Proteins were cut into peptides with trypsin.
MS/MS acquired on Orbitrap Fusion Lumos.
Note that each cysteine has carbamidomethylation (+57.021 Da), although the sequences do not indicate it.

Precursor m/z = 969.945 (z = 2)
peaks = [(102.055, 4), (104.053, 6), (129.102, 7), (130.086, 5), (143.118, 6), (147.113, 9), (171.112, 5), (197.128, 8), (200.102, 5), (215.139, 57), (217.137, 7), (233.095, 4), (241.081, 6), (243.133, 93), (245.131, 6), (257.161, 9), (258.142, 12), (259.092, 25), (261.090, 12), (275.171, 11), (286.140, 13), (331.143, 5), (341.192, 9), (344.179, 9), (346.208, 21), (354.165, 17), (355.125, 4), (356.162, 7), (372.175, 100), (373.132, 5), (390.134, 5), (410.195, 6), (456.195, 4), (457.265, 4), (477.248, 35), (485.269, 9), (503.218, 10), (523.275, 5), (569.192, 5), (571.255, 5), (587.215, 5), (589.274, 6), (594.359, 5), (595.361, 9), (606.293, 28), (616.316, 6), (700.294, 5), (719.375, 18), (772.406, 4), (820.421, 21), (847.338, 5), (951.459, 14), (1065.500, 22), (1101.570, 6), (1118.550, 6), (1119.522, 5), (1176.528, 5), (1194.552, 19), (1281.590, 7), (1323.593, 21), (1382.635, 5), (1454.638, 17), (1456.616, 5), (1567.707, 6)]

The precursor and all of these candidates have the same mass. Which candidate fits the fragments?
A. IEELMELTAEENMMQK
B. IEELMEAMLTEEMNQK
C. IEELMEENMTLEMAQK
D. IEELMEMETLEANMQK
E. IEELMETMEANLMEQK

Answer: C

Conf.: 0.99
Peak labels: 147.113 (y1), 275.171 (y2), 346.208 (y3), 477.248 (y4), 606.293 (y5), 719.375 (y6), 820.421 (y7), 951.459 (y8), 1065.500 (y9), 1194.552 (y10), 1323.593 (y11), 1454.638 (y12), 1567.707 (y13), 243.133 (b2), 372.175 (b3), 485.269 (b4), 129.102 (y1-18), 130.086 (y1-17), 257.161 (y2-18), 258.142 (y2-17), 589.274 (y5-17), 1176.528 (y10-18), 354.165 (b3-18), 215.139 (a2), 344.179 (a3), 457.265 (a4), 200.102 (internal AQ), 217.137 (internal LM-28), 233.095 (internal MT), 241.081 (internal EE-18), 245.131 (internal LM), 259.092 (internal EE), 261.090 (internal ME), 331.143 (internal MAQ), 355.125 (internal EEN-18), 373.132 (internal EEN), 390.134 (internal MEE), 503.218 (internal EELM), 102.055 (E immonium), 104.053 (M immonium)